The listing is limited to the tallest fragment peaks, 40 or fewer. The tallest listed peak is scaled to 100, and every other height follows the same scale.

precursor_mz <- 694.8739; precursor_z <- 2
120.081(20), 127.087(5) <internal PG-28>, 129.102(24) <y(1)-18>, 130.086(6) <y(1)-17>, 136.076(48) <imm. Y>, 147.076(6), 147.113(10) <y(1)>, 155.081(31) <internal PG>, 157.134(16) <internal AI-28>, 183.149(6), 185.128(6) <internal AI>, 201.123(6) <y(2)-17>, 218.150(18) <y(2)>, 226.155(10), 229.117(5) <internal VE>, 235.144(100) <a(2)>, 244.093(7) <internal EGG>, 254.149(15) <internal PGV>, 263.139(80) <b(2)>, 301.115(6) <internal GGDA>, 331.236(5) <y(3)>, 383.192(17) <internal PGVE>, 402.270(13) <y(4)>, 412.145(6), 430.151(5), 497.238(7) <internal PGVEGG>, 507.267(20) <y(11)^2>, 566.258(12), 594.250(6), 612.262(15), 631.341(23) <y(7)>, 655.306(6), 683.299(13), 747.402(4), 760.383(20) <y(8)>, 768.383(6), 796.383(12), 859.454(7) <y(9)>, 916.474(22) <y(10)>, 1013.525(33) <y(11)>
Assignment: VYLPGVEGGDAIAK
Match confidence: very strong
Modified residues: none
Mass error: -1.1 ppm
Explained intensity: 81%
Bonds covered: 10 of 13
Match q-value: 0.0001
Protein match: Malate dehydrogenase (AA0117_g4160, A0A177DKQ6)
Position in protein: 257-270
Neutral mass: 1387.733 Da
Cleavage: one end was not made by the enzyme
Order not shown by the fragments: V1-Y2, G8-D10

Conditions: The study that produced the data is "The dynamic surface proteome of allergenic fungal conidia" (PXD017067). The study profiles surface-exposed and secreted proteins of allergenic fungal conidia by trypsin shaving, comparing the Aspergillus fumigatus surface proteome across growth temperatures and germination stages, and extends the comparison to Alternaria alternata, Penicillium rubens and Cladosporium herbarum. Recorded for this sample: organism: Alternaria alternata; material: resting conidia. The proteins had been digested by trypsin. Which instrument? Q Exactive.